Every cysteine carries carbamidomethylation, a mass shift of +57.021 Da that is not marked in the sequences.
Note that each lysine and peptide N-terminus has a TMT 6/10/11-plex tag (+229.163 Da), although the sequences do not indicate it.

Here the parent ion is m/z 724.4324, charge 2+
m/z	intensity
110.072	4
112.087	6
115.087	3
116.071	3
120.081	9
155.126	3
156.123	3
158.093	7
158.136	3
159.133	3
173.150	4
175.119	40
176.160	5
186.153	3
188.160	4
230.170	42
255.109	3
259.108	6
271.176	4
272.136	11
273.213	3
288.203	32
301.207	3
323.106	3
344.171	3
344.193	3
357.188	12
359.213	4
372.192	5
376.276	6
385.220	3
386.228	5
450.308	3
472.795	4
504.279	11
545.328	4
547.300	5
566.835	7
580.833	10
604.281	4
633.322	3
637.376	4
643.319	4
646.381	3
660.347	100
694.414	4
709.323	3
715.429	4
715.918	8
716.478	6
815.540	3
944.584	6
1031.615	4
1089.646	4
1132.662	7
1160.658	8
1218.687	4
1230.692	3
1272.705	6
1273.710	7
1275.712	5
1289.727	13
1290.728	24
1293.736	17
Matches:
1) EKVESELR - 0.99
Molecular formula: C57[13C]8H112N14[15N]2O20 | Calculated mass: 1446.8448 Da | Error: +3.8 ppm | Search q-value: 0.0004 | Source protein: 14-3-3 protein theta (Ywhaq, P68254) | Protein's organism: Mus musculus | Observed mass: 1446.850 Da | Residues the ladder does not order: none
Peak annotations:
110.072	4	unassigned
112.087	6	Imm-R-NH3
115.087	3	unassigned
116.071	3	unassigned
120.081	9	unassigned
155.126	3	unassigned
156.123	3	unassigned
158.093	7	y1-NH3
158.136	3	unassigned
159.133	3	unassigned
173.150	4	unassigned
175.119	40	y1
176.160	5	unassigned
186.153	3	unassigned
188.160	4	unassigned
230.170	42	cleaved tag
255.109	3	unassigned
259.108	6	unassigned
271.176	4	y2-NH3
272.136	11	unassigned
273.213	3	unassigned
288.203	32	y2
301.207	3	unassigned
323.106	3	unassigned
344.171	3	unassigned
344.193	3	unassigned
357.188	12	unassigned
359.213	4	b1
372.192	5	unassigned
376.276	6	unassigned
385.220	3	unassigned
386.228	5	unassigned
450.308	3	unassigned
472.795	4	b4++
504.279	11	y4
545.328	4	y7++
547.300	5	unassigned
566.835	7	unassigned
580.833	10	b6++
604.281	4	unassigned
633.322	3	y5
637.376	4	b7++
643.319	4	unassigned
646.381	3	unassigned
660.347	100	unassigned
694.414	4	unassigned
709.323	3	unassigned
715.429	4	parent-H2O++
715.918	8	parent-NH3++
716.478	6	b2
815.540	3	b3
944.584	6	b4
1031.615	4	b5
1089.646	4	y7
1132.662	7	a6
1160.658	8	b6
1218.687	4	unassigned
1230.692	3	unassigned
1272.705	6	unassigned
1273.710	7	unassigned
1275.712	5	unassigned
1289.727	13	unassigned
1290.728	24	unassigned
1293.736	17	unassigned

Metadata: The sample was sourced from Mus musculus. Conditions of this sample: material: skeletal muscle. The protease used was trypsin. Instrument: Q Exactive HF.